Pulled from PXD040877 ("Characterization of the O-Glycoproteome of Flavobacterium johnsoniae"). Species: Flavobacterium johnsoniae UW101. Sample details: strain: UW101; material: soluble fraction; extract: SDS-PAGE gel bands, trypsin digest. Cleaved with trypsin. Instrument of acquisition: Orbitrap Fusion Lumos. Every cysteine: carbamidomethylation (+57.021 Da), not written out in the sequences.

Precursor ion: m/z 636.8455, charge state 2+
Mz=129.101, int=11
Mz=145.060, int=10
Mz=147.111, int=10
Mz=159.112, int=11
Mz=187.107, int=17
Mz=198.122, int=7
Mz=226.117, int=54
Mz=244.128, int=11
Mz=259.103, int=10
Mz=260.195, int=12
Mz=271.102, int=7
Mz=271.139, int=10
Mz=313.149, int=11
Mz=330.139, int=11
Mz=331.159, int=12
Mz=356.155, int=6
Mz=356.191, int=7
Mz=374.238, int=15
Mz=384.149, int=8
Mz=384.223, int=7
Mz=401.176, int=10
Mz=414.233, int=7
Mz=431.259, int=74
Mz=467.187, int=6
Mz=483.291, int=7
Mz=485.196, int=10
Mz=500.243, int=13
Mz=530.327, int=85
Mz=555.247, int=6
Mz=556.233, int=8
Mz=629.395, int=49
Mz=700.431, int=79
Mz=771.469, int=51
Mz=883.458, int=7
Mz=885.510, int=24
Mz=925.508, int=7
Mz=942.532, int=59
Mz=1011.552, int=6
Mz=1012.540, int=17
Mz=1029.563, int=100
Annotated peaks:
- 129.101: y1-H2O
- 145.060: b2
- 147.111: y1
- 159.112: internal SV-CO
- 187.107: internal SV
- 226.117: b3-H2O
- 244.128: b3
- 259.103: internal SGN
- 260.195: y2
- 271.139: internal VGN
- 313.149: b4-H2O
- 330.139: internal SGNA
- 331.159: b4
- 356.191: internal NAAV
- 374.238: y3
- 384.223: internal VGNL
- 414.233: y4-NH3
- 431.259: y4
- 485.196: b6-NH3
- 530.327: y5
- 555.247: b7-H2O
- 556.233: b7-NH3
- 629.395: y6
- 700.431: y7
- 771.469: y8
- 885.510: y9
- 925.508: y10-NH3
- 942.532: y10
- 1011.552: y11-H2O
- 1012.540: y11-NH3
- 1029.563: y11
Peptide matches:
* GSVSGNAAVVGNLK | almost certain, 99%
Mods: none | Formula: C53H93N17O19 | Calculated monoisotopic mass: 1271.6834 Da | Precursor error: -5.4 ppm | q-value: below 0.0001 | Source protein: Translocation and assembly module TamB C-terminal domain-containing protein (Fjoh_4592, A5FB26) | Protein positions: 937-950 | Species: Flavobacterium johnsoniae | Measured neutral mass: 1271.676 Da | Order not shown by the fragments: G1-S2